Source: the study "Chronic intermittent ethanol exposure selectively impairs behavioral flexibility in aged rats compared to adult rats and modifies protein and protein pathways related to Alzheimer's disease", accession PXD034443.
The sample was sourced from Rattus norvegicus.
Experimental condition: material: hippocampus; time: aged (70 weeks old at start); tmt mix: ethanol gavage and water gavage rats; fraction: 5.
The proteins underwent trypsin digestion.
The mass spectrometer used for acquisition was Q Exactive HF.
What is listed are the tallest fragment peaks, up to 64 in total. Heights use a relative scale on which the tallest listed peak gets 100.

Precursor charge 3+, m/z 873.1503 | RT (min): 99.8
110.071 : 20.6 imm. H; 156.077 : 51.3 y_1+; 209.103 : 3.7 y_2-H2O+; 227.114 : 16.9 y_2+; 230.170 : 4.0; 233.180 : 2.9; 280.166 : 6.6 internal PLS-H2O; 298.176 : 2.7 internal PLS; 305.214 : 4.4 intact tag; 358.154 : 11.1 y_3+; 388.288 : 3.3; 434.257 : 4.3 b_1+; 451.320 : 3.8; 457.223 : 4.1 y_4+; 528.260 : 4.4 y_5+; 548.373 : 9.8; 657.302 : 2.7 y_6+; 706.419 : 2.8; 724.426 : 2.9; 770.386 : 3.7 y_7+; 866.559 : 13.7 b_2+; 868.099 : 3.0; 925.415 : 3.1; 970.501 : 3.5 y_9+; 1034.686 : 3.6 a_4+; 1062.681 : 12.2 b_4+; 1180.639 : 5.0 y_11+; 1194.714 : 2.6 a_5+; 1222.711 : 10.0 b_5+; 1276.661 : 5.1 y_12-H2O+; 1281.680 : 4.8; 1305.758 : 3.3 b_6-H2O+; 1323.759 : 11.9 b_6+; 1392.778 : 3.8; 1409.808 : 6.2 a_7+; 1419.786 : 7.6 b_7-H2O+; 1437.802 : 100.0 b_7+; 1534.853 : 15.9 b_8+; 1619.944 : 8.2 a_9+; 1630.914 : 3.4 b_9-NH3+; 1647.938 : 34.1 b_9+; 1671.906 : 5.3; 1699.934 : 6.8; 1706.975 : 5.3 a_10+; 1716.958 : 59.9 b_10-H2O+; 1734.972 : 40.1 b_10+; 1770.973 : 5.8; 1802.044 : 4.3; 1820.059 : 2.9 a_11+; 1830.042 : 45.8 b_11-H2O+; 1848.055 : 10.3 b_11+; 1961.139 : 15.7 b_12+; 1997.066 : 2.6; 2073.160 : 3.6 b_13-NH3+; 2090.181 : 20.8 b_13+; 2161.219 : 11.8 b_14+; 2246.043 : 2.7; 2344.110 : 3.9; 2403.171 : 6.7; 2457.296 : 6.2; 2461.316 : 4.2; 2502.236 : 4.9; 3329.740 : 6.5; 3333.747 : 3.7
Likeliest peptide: [TMTpro]-EK[TMTpro]PVC[Carbamidomethyl]TNPLSILEAVMAH, probability 99%
Elemental formula: C103[13C]14H195N25[15N]4O33S2; Precursor mass error: +1.0 ppm; Intensity explained: 85%; Protein's organism: Rattus norvegicus; Precursor neutral mass: 2616.429 Da; Specificity: one end was not made by the enzyme; Order taken from the database: P3-V4